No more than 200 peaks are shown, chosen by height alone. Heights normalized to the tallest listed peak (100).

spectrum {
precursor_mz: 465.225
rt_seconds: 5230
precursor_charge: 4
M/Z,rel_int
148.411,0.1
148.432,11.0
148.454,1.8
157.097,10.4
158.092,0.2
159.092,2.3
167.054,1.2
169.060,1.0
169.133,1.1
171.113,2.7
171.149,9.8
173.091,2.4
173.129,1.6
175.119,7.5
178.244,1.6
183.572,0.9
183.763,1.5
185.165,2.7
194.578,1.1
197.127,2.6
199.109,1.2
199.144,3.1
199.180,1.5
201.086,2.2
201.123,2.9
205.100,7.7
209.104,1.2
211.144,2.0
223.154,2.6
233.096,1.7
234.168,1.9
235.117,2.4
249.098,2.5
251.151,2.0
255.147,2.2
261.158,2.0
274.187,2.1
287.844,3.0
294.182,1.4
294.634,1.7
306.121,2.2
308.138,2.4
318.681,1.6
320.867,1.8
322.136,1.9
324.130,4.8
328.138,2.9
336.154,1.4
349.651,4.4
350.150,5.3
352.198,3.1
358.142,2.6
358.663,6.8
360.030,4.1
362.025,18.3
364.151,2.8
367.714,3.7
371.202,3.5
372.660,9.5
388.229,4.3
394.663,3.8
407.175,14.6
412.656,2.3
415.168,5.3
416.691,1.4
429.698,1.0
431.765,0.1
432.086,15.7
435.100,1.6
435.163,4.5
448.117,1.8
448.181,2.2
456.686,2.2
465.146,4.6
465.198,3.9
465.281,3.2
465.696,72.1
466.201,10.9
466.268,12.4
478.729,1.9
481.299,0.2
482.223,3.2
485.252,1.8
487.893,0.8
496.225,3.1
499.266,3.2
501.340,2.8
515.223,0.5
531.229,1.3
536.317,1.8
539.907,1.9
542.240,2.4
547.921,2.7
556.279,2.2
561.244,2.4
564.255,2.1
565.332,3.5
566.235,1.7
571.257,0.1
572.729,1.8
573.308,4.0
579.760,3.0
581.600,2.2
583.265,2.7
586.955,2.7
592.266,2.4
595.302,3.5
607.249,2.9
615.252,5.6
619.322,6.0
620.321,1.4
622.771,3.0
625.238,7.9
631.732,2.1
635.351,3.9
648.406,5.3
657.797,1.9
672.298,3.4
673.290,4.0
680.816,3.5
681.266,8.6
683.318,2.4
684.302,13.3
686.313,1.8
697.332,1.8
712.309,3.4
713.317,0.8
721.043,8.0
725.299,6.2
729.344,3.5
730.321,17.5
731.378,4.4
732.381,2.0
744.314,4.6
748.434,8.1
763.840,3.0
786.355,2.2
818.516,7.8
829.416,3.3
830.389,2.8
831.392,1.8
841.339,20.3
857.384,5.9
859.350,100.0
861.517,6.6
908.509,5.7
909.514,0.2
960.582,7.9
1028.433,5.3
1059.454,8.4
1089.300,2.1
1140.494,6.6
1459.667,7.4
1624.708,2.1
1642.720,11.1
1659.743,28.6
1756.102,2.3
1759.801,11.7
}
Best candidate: VVAEYIWIDGTGQNVR + a calcium ion in place of two protons (+37.947 Da) (site open)
Chance of being right: 40%
Measured neutral mass: 1856.871 Da
What each peak is: y1 at 175.119 | y2 at 274.187 | y3 at 388.229 | y5 at 573.308 | y7 at 731.378 | y10(2+) at 592.266 | y12 at 1459.667 | y14 at 1659.743 | b2 at 199.144 | y1-NH3 at 158.092 | y3-NH3 at 371.202 | y4-NH3 at 499.266 | y5-NH3 at 556.279 | y10-H2O(2+) at 583.265 | y13-NH3(2+) at 786.355 | y14-NH3 at 1642.720 | a2 at 171.149 | imm(W) at 159.092 | y7 13C at 732.381

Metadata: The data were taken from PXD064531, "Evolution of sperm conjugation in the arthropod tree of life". Recorded for this sample: organism: Cuerna striata; material: spermatostyles (pooled from several males); extract: SDS-PAGE gel slice, in-gel tryptic digest; fraction: gel slice 4. The proteins had been digested by trypsin. The experiment used Orbitrap Fusion Lumos as its mass spectrometer.